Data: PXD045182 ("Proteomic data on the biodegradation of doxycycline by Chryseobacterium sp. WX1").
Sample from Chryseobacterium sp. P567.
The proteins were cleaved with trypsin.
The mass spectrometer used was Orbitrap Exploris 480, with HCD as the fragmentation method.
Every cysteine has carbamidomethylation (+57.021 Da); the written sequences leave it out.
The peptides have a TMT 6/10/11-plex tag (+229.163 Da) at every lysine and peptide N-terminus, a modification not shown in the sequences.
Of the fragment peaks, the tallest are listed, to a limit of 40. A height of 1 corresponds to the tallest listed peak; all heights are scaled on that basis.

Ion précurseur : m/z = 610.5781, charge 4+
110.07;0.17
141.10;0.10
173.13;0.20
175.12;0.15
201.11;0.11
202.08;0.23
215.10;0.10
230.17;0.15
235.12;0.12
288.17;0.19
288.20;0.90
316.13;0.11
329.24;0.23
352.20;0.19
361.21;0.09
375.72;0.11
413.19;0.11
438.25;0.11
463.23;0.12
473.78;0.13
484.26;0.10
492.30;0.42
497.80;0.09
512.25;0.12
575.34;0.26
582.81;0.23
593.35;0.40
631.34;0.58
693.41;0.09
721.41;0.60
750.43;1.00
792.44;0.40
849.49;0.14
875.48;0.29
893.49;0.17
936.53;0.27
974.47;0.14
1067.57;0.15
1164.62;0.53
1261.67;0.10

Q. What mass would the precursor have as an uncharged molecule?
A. 2438.283 Da, i.e. (m/z − 1.00728) × 4.

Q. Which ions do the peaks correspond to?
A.
- y6, 750.43
- y2, 288.20
- b4, 721.41
- y11 2+, 631.34
- y10, 1164.62
- b2, 492.30
- b5, 792.44
- b3, 593.35
- b6-H2O, 875.48
- y8, 936.53
- b3-H2O, 575.34
- y10 2+, 582.81
- b1, 329.24
- b6, 893.49
- imm. H, 110.07
- cleaved tag, 230.17
- y1, 175.12
- y9, 1067.57
- y7, 849.49
- internal-PH, 235.12
- internal-PPMSV, 512.25
- internal-PHLD, 463.23
- internal-PMS, 316.13
- internal-PPMS, 413.19
- y6 2+, 375.72
- y11, 1261.67
- internal-VD, 215.10
- a4, 693.41

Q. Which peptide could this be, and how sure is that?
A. VYTQATVDAPPMSVPHLDLR
Est. probability: 99%

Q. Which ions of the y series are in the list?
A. y1, y2, y6, y7, y8, y9, y10 and y11.

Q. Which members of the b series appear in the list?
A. b1, b2, b3, b4, b5 and b6.

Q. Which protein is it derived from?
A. Probable malate:quinone oxidoreductase (mqo, A0A0N1KRA7, Chryseobacterium indologenes), residues 294 to 313; it is shared, with other genes numbering 1.